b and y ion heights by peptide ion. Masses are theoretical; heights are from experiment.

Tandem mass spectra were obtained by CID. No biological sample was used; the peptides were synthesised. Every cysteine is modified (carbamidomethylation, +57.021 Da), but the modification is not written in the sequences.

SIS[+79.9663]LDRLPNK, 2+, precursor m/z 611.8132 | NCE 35
201.1234 12 b2
261.1557 6 y2
314.2005 2 y5^2
358.2085 65 y3
368.1217 19 b3
371.7140 2 y6^2
428.2560 17 y7^2
433.2126 3 b7^2
471.2926 32 y4
481.2058 6 b4
511.7552 100 y8^2
538.7604 5 b9^2
568.2972 6 y9^2
596.2327 38 b5
627.3937 61 y5
742.4206 19 y6
752.3339 22 b6
855.5047 34 y7
865.4179 50 b7
962.4707 18 b8
1022.5031 7 y8
1076.5135 9 b9

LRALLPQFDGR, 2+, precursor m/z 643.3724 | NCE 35
232.1404 41 y2
270.1924 4 b2
341.2296 2 b3
454.3136 3 b4
470.2924 4 b8^2
494.2358 2 y4
556.3166 1 b10^2
567.3977 21 b5
586.8304 3 y10^2
622.2944 1 y5
719.3471 28 y6
792.5090 4 b7
832.4312 7 y7
939.5775 3 b8
945.5153 5 y8
1016.5524 19 y9
1054.6044 100 b9
1111.6259 3 b10

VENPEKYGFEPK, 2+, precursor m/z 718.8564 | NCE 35
229.1183 2 b2
244.1656 7 y2
373.2082 2 y3
520.2766 1 y4
547.7795 2 y9^2
577.2980 6 y5
604.8010 100 y10^2
697.3515 3 b6
740.3614 8 y6
860.4149 2 b7
1064.5048 2 b9
1193.5474 5 b10
1208.5946 14 y10

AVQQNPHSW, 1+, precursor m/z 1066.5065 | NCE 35
429.1881 16 y3
526.2408 60 y4
541.2729 14 b5
638.3256 3 b6
640.2838 8 y5
768.3423 9 y6
775.3846 47 b7
862.4166 100 b8
896.4009 8 y7

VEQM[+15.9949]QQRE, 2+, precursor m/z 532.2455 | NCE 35
229.1183 24 b2
304.1616 30 y2
354.1607 3 y5^2
357.1768 9 b3
418.1900 100 y6^2
432.2201 21 y3
458.7189 21 b7^2
482.7113 24 y7^2
504.2122 15 b4
560.2787 18 y4
632.2708 15 b5
707.3141 18 y5
760.3294 12 b6
835.3727 39 y6

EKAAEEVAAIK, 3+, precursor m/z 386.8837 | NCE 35
129.5760 18 b2^2
147.1128 12 y1
200.6132 3 b4^2
201.6392 29 y4^2
251.1734 15 y5^2
258.1448 4 b2
260.1969 10 y2
265.1345 7 b5^2
315.6947 14 y6^2
329.1819 7 b3
329.6558 30 b6^2
331.2340 31 y3
379.1900 24 b7^2
380.2160 2 y7^2
400.2191 3 b4
402.2711 100 y4
414.7085 7 b8^2
415.7346 6 y8^2
450.2271 6 b9^2
451.2531 3 y9^2
501.3395 35 y5
506.7691 7 b10^2
515.3006 10 y10^2
529.2617 20 b5
630.3821 10 y6
658.3043 38 b6
757.3727 8 b7
759.4247 1 y7
830.4618 2 y8
899.4469 2 b9

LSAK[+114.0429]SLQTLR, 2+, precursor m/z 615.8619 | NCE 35
175.1190 3 y1
201.1234 1 b2
272.1605 1 b3
288.2030 9 y2
301.1689 2 b5^2
357.7109 2 b6^2
389.2507 35 y3
421.7402 1 b7^2
472.2640 4 b8^2
480.2853 30 y7^2
514.2984 36 b4
515.8038 100 y8^2
517.3093 37 y4
528.8060 2 b9^2
559.3198 49 y9^2
601.3304 14 b5
630.3933 25 y5
714.4145 14 b6
717.4254 89 y6
842.4730 19 b7
943.5207 7 b8
959.5632 11 y7
1030.6003 7 y8
1056.6047 15 b9
1117.6324 1 y9

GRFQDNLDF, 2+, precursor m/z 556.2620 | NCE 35
166.0863 12 y1
214.1299 3 b2
245.1321 2 b4^2
281.1132 34 y2
361.1983 1 b3
394.1973 6 y3
416.2090 8 b7^2
473.7225 100 b8^2
489.2568 13 b4
508.2402 7 y4
527.7513 8 y8^2
604.2838 7 b5
623.2672 5 y5
718.3267 10 b6
751.3257 2 y6
831.4108 62 b7
898.3941 4 y7
946.4377 60 b8

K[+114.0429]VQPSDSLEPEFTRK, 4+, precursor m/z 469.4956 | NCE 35
227.4624 10 y5^3
235.6397 22 b3^2
276.1686 7 y4^2
284.1661 1 b4^2
327.6821 42 b5^2
340.6899 1 y5^2
342.2136 23 b2
369.5329 4 y9^3
385.1956 9 b6^2
389.2163 29 y6^2
404.2616 3 y3
407.8752 3 y10^3
428.7116 4 b7^2
436.8859 18 y11^3
453.7376 13 y7^2
470.2722 1 b3
485.2536 2 b8^2
510.2797 7 y8^2
511.9230 6 y13^3
544.9458 1 y14^3
551.3300 6 y4
553.7957 28 y9^2
567.3250 2 b4
611.3091 100 y10^2
654.3569 3 b5
654.8251 12 y11^2
703.3515 68 y12^2
777.4254 5 y6

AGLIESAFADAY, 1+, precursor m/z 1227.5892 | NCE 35
484.2766 4 b5
571.3086 2 b6
586.2507 2 y5
642.3457 13 b7
657.2878 3 y6
744.3199 8 y7
789.4141 23 b8
860.4512 30 b9
873.3625 6 y8
975.4782 57 b10
986.4465 2 y9
1046.5153 100 b11

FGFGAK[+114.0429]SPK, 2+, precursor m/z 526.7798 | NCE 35
205.0972 12 b2
244.1656 9 y2
322.6899 1 y5^2
331.1976 26 y3
351.2007 2 y6^2
352.1656 9 b3
409.1870 4 b4
424.7349 100 y7^2
453.2456 26 y8^2
480.2242 9 b5
573.3355 34 y4
644.3726 22 y5
701.3940 81 y6
722.3621 23 b6
809.3940 12 b7
848.4625 16 y7
905.4839 14 y8
906.4468 7 b8

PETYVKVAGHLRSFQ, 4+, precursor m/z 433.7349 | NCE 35
147.0764 7 y1
227.1026 8 b2
294.1448 1 y2
325.6847 3 y5^2
328.1503 4 b3
338.8542 4 y9^3
359.6921 1 b6^2
361.5258 16 b10^3
381.1768 5 y3
394.2141 3 y6^2
399.2205 2 b11^3
409.2263 4 b7^2
414.5753 4 y11^3
422.7249 52 y7^2
444.7449 3 b8^2
451.2542 8 b12^3
458.2434 13 y8^2
468.9297 3 y12^3
473.2556 5 b9^2
480.2649 10 b13^3
491.2137 10 b4
502.6123 34 y13^3
507.7776 21 y9^2
529.2877 100 b14^3
537.2780 13 y4
541.7851 10 b10^2
545.6265 15 y14^3
571.8251 22 y10^2
590.2820 7 b5
621.3593 3 y11^2
650.3621 16 y5
702.8909 3 y12^2
718.3770 2 b6
719.8937 2 b13^2
753.4148 1 y13^2

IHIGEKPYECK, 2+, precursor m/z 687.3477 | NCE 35
251.1503 39 b2
307.1435 16 y2
364.2343 32 b3
412.7022 2 y6^2
421.2558 1 b4
436.1860 3 y3
505.7342 1 y8^2
550.2984 17 b5
562.2762 20 y9^2
599.2494 3 y4
614.2950 14 b10^2
630.8057 58 y10^2
678.3933 100 b6
696.3021 25 y5
824.3971 17 y6
938.5094 6 b8
953.4397 6 y7
1010.4612 76 y8
1067.5520 38 b9
1123.5452 92 y9
1227.5826 5 b10

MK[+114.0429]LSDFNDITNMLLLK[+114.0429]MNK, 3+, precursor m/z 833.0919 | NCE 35
244.1385 5 b3^2
261.1557 30 y2
287.6545 5 b4^2
317.6707 8 y4^2
345.1680 3 b5^2
374.1856 54 b2
392.1962 36 y3
418.7022 17 b6^2
430.7548 9 y6^2
487.2697 37 b3
533.2371 30 b8^2
552.8170 9 y8^2
574.3018 29 b4
589.7792 22 b9^2
609.8385 10 y9^2
634.3341 89 y4
640.3030 16 b10^2
660.3623 17 y10^2
689.3287 44 b5
697.3245 39 b11^2
716.9044 34 y11^2
747.4182 73 y5
762.8447 46 b12^2
774.4178 15 y12^2
819.3867 80 b13^2
836.3971 4 b6
860.5023 57 y6
875.9288 30 b14^2
904.9735 15 y14^2
932.4708 42 b15^2
950.4400 19 b7
962.4870 45 y15^2
973.5863 64 y7
1006.0030 26 y16^2
1053.5398 85 b16^2
1062.5450 100 y17^2
1065.4669 33 b8
1104.6268 21 y8
1119.0599 26 b17^2
1176.0814 18 b18^2
1178.5510 29 b9
1183.6140 17 y18^2
1218.6697 15 y9
1279.5988 11 b10
1319.7174 23 y10
1393.6416 7 b11
1432.8015 5 y11
1637.7662 2 b13
1750.8502 3 b14